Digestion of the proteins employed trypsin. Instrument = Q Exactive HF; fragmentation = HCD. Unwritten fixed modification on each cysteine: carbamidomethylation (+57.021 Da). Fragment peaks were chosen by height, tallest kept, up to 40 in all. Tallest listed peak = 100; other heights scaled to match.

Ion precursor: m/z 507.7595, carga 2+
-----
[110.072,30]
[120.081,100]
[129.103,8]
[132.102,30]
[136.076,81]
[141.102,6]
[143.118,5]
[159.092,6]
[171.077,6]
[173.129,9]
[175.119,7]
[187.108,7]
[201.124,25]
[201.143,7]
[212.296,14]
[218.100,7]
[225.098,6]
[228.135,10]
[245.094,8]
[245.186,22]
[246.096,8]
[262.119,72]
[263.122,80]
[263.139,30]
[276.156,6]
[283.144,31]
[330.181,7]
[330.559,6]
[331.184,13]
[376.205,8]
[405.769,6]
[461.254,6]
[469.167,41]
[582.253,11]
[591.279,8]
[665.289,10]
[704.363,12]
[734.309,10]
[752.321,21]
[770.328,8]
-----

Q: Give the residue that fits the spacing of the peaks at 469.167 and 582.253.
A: Difference 113.086, in line with leucine or isoleucine (L/I) (residue mass 113.084).

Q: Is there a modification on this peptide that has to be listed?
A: None.

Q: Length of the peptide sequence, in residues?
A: The peptide is 9 residues long.

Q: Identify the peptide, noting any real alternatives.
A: HSDELTSLL, 99%

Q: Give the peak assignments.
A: 110.072 imm. H, 132.102 y1, 225.098 b2, 245.186 y2, 469.167 b4, 582.253 b5, 665.289 b6-H2O, 752.321 b7-H2O, 770.328 b7

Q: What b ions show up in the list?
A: b2, b4, b5 and b7.

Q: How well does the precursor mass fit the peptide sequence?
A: Using the theoretical m/z of 507.7587, one obtains an error of +1.5 ppm.

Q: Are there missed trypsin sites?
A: No site was missed.